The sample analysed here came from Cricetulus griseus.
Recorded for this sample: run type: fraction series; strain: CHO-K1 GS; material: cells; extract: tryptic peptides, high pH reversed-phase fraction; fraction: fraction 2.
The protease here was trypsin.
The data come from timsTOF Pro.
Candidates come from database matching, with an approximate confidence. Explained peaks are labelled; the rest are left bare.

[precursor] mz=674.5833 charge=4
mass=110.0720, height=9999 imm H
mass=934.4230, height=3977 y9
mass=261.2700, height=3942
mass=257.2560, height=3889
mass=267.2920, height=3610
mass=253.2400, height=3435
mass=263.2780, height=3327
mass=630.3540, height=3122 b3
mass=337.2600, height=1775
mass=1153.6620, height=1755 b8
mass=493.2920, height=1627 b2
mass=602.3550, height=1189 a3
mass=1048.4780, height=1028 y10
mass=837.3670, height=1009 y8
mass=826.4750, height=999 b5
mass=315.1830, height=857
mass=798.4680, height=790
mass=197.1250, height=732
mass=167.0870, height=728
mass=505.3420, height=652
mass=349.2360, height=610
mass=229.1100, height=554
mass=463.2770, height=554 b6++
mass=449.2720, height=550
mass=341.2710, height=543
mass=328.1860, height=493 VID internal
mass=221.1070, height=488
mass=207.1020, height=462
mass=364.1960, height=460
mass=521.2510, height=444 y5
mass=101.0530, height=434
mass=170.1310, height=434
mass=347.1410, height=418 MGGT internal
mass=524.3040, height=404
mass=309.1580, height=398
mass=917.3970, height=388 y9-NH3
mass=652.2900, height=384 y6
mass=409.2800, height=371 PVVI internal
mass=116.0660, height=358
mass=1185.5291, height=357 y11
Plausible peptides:
#1 [TMTpro]-TSHPVVIDMPEHNPGQMGGTMR (confidence 99%)
Modified residues: a TMTpro tag on the N-terminus
Calculated monoisotopic mass: 2694.3001 Da
Error: +1.5 ppm
Share of listed intensity explained: 49%
From protein: CTP synthase 1 (CTPS1, P50547)
Protein positions: 389-410
Taxon: Cricetulus griseus
Measured neutral mass: 2694.304 Da
Order not fixed by the main ion series: T1-S2, P4-V5, I7-D8, M9-E11, G15-Q16, G18-R22